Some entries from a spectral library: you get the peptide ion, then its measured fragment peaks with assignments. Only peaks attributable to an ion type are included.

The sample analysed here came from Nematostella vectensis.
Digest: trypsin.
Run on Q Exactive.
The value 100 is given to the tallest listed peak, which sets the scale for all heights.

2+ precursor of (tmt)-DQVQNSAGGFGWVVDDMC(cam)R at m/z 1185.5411
466.188=100 [y3+]
581.215=81 [y4+]
473.254=79 [b2+]
345.196=73 [b1+]
572.322=49 [b3+]
230.169=41 [cleaved tag]
175.118=39 [y1+]
700.380=38 [b4+]
544.327=38 [a3+]
1398.589=29 [y12+]
814.422=28 [b5+]
901.454=25 [b6+]
972.491=24 [b7+]
1670.697=24 [y15+]
445.259=23 [a2+]
318.121=21 [y2-NH3+]
1290.620=21 [b11+]
696.241=20 [y5+]
1137.476=20 [y9+]
1556.657=20 [y14+]
1469.626=20 [y13+]
795.309=17 [y6+]
1798.754=16 [y16+]
1086.531=16 [b9+]
1029.511=16 [b8+]
1781.733=15 [y16-NH3+]
894.376=14 [y7+]
1476.702=13 [b12+]
2025.885=12 [y18+]
1789.856=11 [b15+]
1176.531=11 [precursor-H2O++]
1233.601=11 [b10+]
672.385=11 [a4+]
1341.565=10 [y11+]
1575.772=10 [b13+]
1897.822=9 [y17+]
Probability correct: 99%

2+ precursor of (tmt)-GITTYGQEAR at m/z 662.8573
246.155=100 [y2+]
175.119=81 [y1+]
230.170=67 [cleaved tag]
602.370=46 [b4+]
1079.555=37 [b8+]
287.191=37 [b1+]
950.512=33 [b7+]
765.433=31 [b5+]
925.435=30 [y8+]
136.075=29 [imm. Y]
400.275=28 [b2+]
158.092=27 [y1-NH3+]
822.454=27 [b6+]
372.280=25 [a2+]
501.322=20 [b3+]
229.129=17 [y2-NH3+]
824.388=14 [y7+]
584.360=14 [b4-H2O+]
1038.517=13 [y9+]
186.087=12 [int GQ]
Probability correct: 99%

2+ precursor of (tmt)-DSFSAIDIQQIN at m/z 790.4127
965.473=100 [b7+]
737.363=48 [b5+]
133.061=18 [y1+]
850.446=17 [b6+]
666.326=17 [b4+]
1078.557=16 [b8+]
101.070=16 [imm. Q]
229.117=16 [y2-NH3+]
257.123=12 [int QQ]
579.295=10 [b3+]
242.149=9 [int IQ]
1206.615=9 [b9+]
246.144=8 [y2+]
719.352=7 [b5-H2O+]
230.169=7 [cleaved tag]
648.317=6 [b4-H2O+]
214.154=6 [int IQ-CO]
709.368=6 [a5+]
345.196=5 [b1+]
432.227=5 [b2+]
356.191=4 [y3-H2O+]
822.452=4 [a6+]
300.153=3 [int AID]
947.460=3 [b7-H2O+]
551.300=2 [a3+]
Probability correct: 99%

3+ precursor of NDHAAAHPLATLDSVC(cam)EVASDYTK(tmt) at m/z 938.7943
842.444=100 [y5+]
913.480=100 [y6+]
640.386=85 [y3+]
230.170=76 [cleaved tag]
477.323=73 [y2+]
376.275=66 [y1+]
717.305=60 [b7+]
1396.657=60 [b14-H2O+]
1327.635=51 [b13+]
290.080=46 [int C(cam)E]
110.071=46 [imm. H]
755.412=43 [y4+]
1414.666=40 [b14+]
1081.512=38 [b11-H2O+]
998.478=35 [b10+]
1012.549=32 [y7+]
133.043=31 [imm. C(cam)]
580.246=29 [b6+]
367.136=26 [b3+]
927.440=25 [b9+]
389.148=25 [int VC(cam)E]
1495.719=23 [b15-H2O+]
1099.517=18 [b11+]
509.209=17 [b5+]
1301.620=17 [y9+]
136.076=15 [imm. Y]
438.173=15 [b4+]
899.445=15 [a9+]
349.124=14 [b3-H2O+]
1141.593=14 [y8+]
1194.599=13 [b12-H2O+]
262.085=13 [int C(cam)E-CO]
1673.766=12 [b16+]
Probability correct: 99%